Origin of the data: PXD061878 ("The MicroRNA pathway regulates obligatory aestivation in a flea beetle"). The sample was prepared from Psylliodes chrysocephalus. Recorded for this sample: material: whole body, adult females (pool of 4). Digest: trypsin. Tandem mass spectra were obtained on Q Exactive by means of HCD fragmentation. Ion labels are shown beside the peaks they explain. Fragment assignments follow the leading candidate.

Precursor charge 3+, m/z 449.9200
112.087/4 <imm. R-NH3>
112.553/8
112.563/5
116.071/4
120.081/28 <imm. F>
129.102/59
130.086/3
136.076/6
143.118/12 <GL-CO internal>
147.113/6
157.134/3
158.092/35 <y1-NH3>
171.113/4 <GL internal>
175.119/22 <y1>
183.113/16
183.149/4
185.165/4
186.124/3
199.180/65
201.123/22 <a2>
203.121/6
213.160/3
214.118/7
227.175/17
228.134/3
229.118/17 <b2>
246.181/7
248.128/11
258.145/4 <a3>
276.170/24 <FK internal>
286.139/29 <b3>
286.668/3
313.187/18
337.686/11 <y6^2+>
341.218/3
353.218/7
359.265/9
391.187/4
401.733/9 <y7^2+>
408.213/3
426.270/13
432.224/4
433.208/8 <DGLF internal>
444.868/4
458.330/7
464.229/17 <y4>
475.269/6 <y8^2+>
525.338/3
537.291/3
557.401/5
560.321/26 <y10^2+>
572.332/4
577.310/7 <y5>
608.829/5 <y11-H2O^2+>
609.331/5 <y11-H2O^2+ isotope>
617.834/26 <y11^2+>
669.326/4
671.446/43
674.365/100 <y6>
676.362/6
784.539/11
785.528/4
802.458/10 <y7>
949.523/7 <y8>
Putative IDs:
1) LDGLFKPIGTMR: confident
Calculated monoisotopic mass: 1346.7380 Da; Precursor error: +0.1 ppm; Matched intensity: 52%; Bonds covered: 9 of 11; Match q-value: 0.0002; Organism: Psylliodes chrysocephalus; Neutral mass: 1346.738 Da
Probably co-isolated: LLNVVIVK (2+), giving y1 147.113, b2 227.175, y2 246.181, b3 341.218, y3 359.265, y4 458.330, y5 557.401, y6 671.446